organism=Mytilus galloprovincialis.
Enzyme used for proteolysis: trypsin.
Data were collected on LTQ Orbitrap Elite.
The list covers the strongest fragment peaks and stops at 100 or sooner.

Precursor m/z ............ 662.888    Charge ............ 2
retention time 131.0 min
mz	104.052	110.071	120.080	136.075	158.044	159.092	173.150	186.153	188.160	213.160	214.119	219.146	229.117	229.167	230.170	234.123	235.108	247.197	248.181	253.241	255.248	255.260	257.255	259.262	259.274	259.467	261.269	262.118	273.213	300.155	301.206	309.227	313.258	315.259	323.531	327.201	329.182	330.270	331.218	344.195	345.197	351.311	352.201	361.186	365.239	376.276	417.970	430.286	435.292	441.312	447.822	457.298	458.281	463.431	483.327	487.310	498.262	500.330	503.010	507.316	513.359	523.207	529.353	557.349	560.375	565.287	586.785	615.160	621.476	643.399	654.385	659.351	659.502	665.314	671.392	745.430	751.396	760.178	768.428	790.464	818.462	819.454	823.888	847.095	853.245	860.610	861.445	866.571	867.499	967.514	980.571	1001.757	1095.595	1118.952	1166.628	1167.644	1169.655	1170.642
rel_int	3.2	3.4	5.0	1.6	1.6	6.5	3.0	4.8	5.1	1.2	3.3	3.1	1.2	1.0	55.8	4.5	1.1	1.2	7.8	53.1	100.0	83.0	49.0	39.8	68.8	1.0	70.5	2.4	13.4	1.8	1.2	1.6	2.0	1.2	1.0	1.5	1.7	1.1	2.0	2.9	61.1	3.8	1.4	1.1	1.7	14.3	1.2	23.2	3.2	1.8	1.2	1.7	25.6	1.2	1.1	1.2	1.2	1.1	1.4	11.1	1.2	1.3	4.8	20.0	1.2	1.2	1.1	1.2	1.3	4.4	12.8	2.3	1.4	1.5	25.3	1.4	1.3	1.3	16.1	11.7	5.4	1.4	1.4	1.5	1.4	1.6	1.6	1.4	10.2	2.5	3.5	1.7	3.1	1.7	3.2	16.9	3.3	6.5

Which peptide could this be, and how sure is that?
[TMT6plex]-DIVNFMK[TMT6plex] [very high, 99%]

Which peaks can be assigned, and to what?
104.052 -> imm. M | 120.080 -> imm. F | 230.170 -> intact tag | 327.201 -> internal IVN | 345.197 -> b1 | 361.186 -> internal VNF | 376.276 -> y1 | 430.286 -> a2 | 458.281 -> b2 | 507.316 -> y2 | 529.353 -> a3 | 557.349 -> b3 | 643.399 -> a4 | 654.385 -> y3 | 671.392 -> b4 | 751.396 -> y4-NH3 | 768.428 -> y4 | 790.464 -> a5 | 818.462 -> b5 | 867.499 -> y5 | 980.571 -> y6

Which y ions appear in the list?
y1, y2, y3, y4, y5 and y6.

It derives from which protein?
alpha-L-fucosidase (MGAL_10B042373, A0A8B6FXK8), residues 74 to 80; number of other genes with the same peptide: 3.

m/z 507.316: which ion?
At m/z 507.316: y2, corresponding to the last 2 residues (MK), charge 1+.